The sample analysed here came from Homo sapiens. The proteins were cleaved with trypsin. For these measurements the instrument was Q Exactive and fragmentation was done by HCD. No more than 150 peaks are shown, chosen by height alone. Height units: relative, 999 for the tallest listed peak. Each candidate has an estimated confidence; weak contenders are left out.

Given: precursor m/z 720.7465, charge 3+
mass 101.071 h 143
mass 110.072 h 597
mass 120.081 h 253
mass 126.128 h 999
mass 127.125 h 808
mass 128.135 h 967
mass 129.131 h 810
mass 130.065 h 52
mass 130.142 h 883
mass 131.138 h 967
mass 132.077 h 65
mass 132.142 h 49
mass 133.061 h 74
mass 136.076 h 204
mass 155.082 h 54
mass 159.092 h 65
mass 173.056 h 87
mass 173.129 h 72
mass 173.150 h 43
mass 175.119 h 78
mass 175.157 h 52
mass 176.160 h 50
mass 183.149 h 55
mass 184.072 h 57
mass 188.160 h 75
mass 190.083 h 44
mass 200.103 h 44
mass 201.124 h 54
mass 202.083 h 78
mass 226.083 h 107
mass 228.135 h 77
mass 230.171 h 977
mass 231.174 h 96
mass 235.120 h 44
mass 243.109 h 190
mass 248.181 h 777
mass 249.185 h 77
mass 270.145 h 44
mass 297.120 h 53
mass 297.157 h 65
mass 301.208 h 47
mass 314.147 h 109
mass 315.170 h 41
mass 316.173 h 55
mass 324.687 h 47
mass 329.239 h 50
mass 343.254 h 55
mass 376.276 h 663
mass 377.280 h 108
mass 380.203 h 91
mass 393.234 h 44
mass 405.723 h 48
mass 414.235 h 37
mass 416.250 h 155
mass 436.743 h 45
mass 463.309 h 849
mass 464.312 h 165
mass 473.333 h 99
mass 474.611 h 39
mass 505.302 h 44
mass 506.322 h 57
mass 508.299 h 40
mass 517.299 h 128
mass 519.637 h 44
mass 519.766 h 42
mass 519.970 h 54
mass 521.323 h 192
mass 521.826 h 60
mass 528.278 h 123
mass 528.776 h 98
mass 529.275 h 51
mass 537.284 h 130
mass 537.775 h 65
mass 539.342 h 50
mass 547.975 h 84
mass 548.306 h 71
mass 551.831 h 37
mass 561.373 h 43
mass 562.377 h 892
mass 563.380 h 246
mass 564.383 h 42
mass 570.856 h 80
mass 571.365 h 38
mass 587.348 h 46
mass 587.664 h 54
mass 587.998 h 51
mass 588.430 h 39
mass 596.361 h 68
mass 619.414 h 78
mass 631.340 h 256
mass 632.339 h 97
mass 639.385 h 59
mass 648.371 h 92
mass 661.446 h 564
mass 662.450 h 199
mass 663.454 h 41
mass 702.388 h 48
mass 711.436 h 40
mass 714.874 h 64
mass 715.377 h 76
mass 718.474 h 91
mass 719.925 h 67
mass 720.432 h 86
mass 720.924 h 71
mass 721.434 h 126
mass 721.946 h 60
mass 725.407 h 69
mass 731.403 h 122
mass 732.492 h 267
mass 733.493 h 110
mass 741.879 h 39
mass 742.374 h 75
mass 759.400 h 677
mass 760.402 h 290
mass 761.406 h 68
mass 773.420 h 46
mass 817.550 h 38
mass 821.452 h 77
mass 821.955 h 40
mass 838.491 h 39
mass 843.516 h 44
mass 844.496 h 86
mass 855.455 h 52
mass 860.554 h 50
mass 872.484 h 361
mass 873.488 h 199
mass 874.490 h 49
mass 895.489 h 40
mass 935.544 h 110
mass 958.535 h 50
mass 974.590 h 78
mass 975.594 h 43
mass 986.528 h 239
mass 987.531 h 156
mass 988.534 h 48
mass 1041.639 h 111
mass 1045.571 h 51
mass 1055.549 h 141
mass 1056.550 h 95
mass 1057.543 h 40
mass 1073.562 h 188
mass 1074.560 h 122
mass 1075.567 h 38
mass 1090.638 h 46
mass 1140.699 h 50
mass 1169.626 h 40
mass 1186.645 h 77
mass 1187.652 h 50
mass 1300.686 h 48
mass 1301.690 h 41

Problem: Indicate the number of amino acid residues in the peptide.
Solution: Length: 15 residues.

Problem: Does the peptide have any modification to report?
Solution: Yes, modified as follows: a TMT 6/10/11-plex tag on the N-terminus and a TMT 6/10/11-plex tag on K15.

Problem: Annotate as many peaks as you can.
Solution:
101.07 → Imm-Q
126.13 → tag reporter
127.13 → tag reporter
128.14 → tag reporter
129.13 → tag reporter
130.14 → tag reporter
131.14 → tag reporter
132.14 → tag reporter isotope
159.09 → Imm-W
173.13 → int. SL-CO
184.07 → int. NS-H2O
200.10 → int. QA
201.12 → int. SL
202.08 → int. NS
228.14 → int. LN
230.17 → cleaved tag
231.17 → cleaved tag isotope
243.11 → int. NQ
314.15 → int. NQA
376.28 → y1
377.28 → y1 isotope
416.25 → b1
463.31 → y2
464.31 → y2 isotope
517.30 → b2
562.38 → y3
563.38 → y3 isotope
564.38 → y3 2nd isotope
631.34 → b3
632.34 → b3 isotope
661.45 → y4
662.45 → y4 isotope
663.45 → y4 2nd isotope
731.40 → a4
742.37 → b4-NH3
759.40 → b4
760.40 → b4 isotope
761.41 → b4 2nd isotope
843.52 → y6-NH3
855.46 → b5-NH3
872.48 → b5
873.49 → b5 isotope
874.49 → b5 2nd isotope
958.54 → a6
974.59 → y7
975.59 → y7 isotope
986.53 → b6
987.53 → b6 isotope
988.53 → b6 2nd isotope
1045.57 → a7
1055.55 → b7-H2O
1056.55 → b7-H2O isotope
1073.56 → b7
1074.56 → b7 isotope
1075.57 → b7 2nd isotope
1169.63 → b8-NH3
1186.65 → b8
1187.65 → b8 isotope
1300.69 → b9
1301.69 → b9 isotope

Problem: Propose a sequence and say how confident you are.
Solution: (+229.16)-WTNQLNSLNQAVVSK(+229.16) (prob. 0.99)
Probably mixed in: (+229.16)-YLIVVTDGHPLEGYK(+229.16), 3+, precursor 721.41. Ions: b2 506.32, y2 539.34, y3 596.36, b4 718.47, y4 725.41, y5 838.49, y6 935.54, b8 1090.64